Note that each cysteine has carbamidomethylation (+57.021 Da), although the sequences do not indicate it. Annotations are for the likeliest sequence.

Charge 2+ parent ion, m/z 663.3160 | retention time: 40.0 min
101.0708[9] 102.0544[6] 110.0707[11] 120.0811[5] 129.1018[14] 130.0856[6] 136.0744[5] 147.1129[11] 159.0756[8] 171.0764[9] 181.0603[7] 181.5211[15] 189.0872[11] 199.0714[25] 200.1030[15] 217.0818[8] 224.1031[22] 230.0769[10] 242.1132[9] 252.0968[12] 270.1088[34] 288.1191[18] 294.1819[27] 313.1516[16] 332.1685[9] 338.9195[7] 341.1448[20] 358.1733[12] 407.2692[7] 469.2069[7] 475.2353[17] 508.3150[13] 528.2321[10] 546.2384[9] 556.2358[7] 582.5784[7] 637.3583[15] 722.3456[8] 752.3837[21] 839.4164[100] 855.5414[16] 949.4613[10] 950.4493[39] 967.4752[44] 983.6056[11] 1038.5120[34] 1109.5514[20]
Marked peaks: 147.1129 (y1) | 294.1819 (y2) | 407.2692 (y3) | 508.3150 (y4) | 637.3583 (y5) | 752.3837 (y6) | 839.4164 (y7) | 967.4752 (y8) | 1038.5120 (y9) | 1109.5514 (y10) | 217.0818 (b2) | 288.1191 (b3) | 129.1018 (y1-H2O) | 130.0856 (y1-NH3) | 949.4613 (y8-H2O) | 950.4493 (y8-NH3) | 475.2353 (y8-H2O++) | 199.0714 (b2-H2O) | 270.1088 (b3-H2O) | 341.1448 (b4-H2O) | 469.2069 (b5-H2O) | 556.2358 (b6-H2O) | 102.0544 (a1) | 189.0872 (a2) | 159.0756 (int(SA)) | 200.1030 (int(AQ)) | 358.1733 (int(SAAQ)) | 101.0708 (Imm-Q) | 120.0811 (Imm-F)
Ranking: {"ESAAQSDETLFK": "99%"}
Modified residues: none; Formula: C56H88N14O23; Precursor error: +2.1 ppm; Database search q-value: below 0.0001; Protein: AMP-binding enzyme domain-containing protein (TGME49_310150, A0A125YU48); Location: 747-758; Protein's organism: Toxoplasma gondii; Neutral mass: 1324.617 Da; Order not fixed by the main ion series: E1-S2

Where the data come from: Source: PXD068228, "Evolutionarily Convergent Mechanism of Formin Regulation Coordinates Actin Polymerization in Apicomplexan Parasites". Biological source: Toxoplasma gondii ME49. Digested with trypsin. Which instrument? Orbitrap Eclipse.